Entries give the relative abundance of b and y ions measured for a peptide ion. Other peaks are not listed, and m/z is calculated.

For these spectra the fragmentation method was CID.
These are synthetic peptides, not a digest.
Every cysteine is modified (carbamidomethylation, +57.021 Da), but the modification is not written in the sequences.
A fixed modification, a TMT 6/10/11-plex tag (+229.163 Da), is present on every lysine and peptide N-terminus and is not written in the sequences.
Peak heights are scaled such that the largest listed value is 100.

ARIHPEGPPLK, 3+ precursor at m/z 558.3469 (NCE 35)
229.158		4 (b2²⁺)
285.700		4 (b3²⁺)
293.710		5 (y3²⁺)
301.207		2 (b1)
342.236		34 (y4²⁺)
354.229		24 (b4²⁺)
370.747		4 (y5²⁺)
376.276		27 (y1)
402.756		8 (b5²⁺)
457.308		12 (b2)
467.277		100 (b6²⁺)
483.795		39 (y7²⁺)
489.360		11 (y2)
495.788		42 (b7²⁺)
544.314		39 (b8²⁺)
570.393		5 (b3)
586.413		41 (y3)
592.841		7 (b9²⁺)
608.866		1 (y9²⁺)
649.383		13 (b10²⁺)
683.465		29 (y4)
686.917		5 (y10²⁺)
707.451		43 (b4)
740.487		60 (y5)
869.529		5 (y6)
933.547		7 (b6)
966.582		10 (y7)
990.568		10 (b7)

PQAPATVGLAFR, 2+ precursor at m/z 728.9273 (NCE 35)
322.187		2 (y2)
331.703		1 (y6²⁺)
393.224		3 (y3)
455.282		49 (b2)
501.790		1 (y10²⁺)
506.309		2 (y4)
526.319		46 (b3)
563.330		8 (y5)
565.819		1 (y11²⁺)
623.371		1 (b4)
662.398		8 (y6)
694.409		14 (b5)
763.446		6 (y7)
795.456		14 (b6)
834.483		3 (y8)
894.525		16 (b7)
931.536		100 (y9)
951.546		24 (b8)
1002.573		28 (y10)
1064.630		15 (b9)
1130.632		6 (y11)
1135.667		15 (b10)
1282.736		13 (b11)

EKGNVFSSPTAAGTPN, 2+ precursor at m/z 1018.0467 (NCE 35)
654.372		6 (b8²⁺)
716.471		2 (b2)
728.357		3 (y8)
753.422		8 (b10²⁺)
788.940		18 (b11²⁺)
815.389		3 (y9)
824.459		49 (b12²⁺)
852.970		29 (b13²⁺)
887.535		3 (b4)
902.421		4 (y10)
903.494		100 (b14²⁺)
952.020		4 (b15²⁺)
986.604		9 (b5)
1133.672		8 (b6)
1220.704		6 (b7)
1307.736		15 (b8)
1505.836		3 (b10)
1576.874		4 (b11)
1647.911		3 (b12)
1704.932		1 (b13)
1805.980		5 (b14)

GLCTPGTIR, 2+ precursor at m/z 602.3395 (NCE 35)
175.119		14 (y1)
272.166		2 (y5²⁺)
287.192		24 (b1)
288.203		7 (y2)
389.251		2 (y3)
400.276		28 (b2)
446.272		3 (y4)
543.325		45 (y5)
560.306		39 (b3)
644.373		16 (y6)
661.354		100 (b4)
758.407		1 (b5)
804.403		42 (y7)
815.428		20 (b6)
916.476		50 (b7)
917.487		40 (y8)
1029.560		50 (b8)